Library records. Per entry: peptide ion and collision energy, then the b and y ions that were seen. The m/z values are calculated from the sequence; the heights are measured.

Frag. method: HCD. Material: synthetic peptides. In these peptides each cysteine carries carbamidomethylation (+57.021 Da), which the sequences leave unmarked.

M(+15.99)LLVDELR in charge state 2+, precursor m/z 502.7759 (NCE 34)
  175.119 [14] <y1+>
  261.127 [34] <b2+>
  288.203 [32] <y2+>
  374.211 [30] <b3+>
  417.246 [29] <y3+>
  532.273 [39] <y4+>
  631.341 [82] <y5+>
  744.425 [100] <y6+>
  857.509 [16] <y7+>

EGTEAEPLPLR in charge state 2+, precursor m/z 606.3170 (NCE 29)
  175.119 [4] <y1+>
  187.071 [3] <b2+>
  288.119 [4] <b3+>
  298.200 [3] <y5++>
  385.256 [20] <y3+>
  417.162 [2] <b4+>
  488.199 [3] <b5+>
  498.340 [2] <y4+>
  595.393 [100] <y5+>
  617.241 [2] <b6+>
  724.435 [26] <y6+>
  795.472 [28] <y7+>
  924.515 [9] <y8+>
  1025.563 [2] <y9+>

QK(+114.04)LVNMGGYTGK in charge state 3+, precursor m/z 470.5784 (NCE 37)
  147.113 [35] <y1+>
  204.134 [61] <y2+>
  234.626 [2] <y4++>
  305.182 [73] <y3+>
  371.204 [9] <b2+>
  468.245 [18] <y4+>
  484.288 [14] <b3+>
  525.267 [27] <y5+>
  582.288 [100] <y6+>
  697.399 [8] <b5+>
  713.329 [16] <y7+>
  827.372 [5] <y8+>

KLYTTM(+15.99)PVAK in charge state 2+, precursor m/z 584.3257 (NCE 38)
  147.113 [17] <y1+>
  218.150 [42] <y2+>
  242.186 [13] <b2+>
  317.218 [4] <y3+>
  405.250 [8] <b3+>
  414.271 [100] <y4+>
  506.297 [2] <b4+>
  561.307 [9] <y5+>
  607.345 [6] <b5+>
  662.354 [13] <y6+>
  754.380 [19] <b6+>
  763.402 [21] <y7+>
  926.465 [32] <y8+>
  1021.539 [4] <b9+>
  1039.549 [11] <y9+>

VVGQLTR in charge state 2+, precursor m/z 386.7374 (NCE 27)
  175.119 [3] <y1+>
  199.144 [13] <b2+>
  276.167 [2] <y2+>
  337.203 [2] <y6++>
  389.251 [5] <y3+>
  517.309 [3] <y4+>
  574.331 [100] <y5+>
  673.399 [18] <y6+>